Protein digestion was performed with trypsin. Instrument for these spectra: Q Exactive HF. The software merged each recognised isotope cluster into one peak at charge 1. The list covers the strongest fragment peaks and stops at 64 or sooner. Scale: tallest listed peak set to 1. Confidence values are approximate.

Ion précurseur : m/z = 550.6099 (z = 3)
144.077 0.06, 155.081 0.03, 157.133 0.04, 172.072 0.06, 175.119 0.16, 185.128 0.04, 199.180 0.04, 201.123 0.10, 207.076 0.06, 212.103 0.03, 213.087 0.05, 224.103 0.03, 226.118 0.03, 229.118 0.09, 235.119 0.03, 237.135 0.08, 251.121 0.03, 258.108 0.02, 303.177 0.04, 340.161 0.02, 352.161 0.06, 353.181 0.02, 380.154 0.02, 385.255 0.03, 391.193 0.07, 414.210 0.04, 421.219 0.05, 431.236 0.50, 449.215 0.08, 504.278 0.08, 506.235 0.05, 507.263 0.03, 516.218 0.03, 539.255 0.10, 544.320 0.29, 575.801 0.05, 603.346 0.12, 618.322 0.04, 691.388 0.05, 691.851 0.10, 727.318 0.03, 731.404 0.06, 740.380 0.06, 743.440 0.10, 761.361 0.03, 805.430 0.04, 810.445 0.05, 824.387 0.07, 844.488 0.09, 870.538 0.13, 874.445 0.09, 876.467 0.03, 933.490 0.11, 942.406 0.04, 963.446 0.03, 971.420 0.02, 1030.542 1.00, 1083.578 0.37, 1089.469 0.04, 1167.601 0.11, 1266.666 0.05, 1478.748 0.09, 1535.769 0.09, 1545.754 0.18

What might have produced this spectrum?
NGPDVHPGANFIQQR
ID confidence: very high
Alternative assignments: none found

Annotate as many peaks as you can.
144.077 a2, 155.081 internal-GP, 172.072 b2, 175.119 y1, 213.087 internal-PD, 226.118 internal-PGA, 235.119 internal-HP, 237.135 internal-VH, 303.177 y2, 340.161 internal-PGAN, 352.161 internal-DVH, 414.210 y3-NH3, 431.236 y3, 449.215 internal-PDVH, 507.263 y9-NH3++, 544.320 y4, 691.388 y5, 805.430 y6, 876.467 y7, 933.490 y8, 942.406 b10-NH3, 1030.542 y9, 1089.469 b11-NH3, 1167.601 y10, 1266.666 y11, 1478.748 y13, 1535.769 y14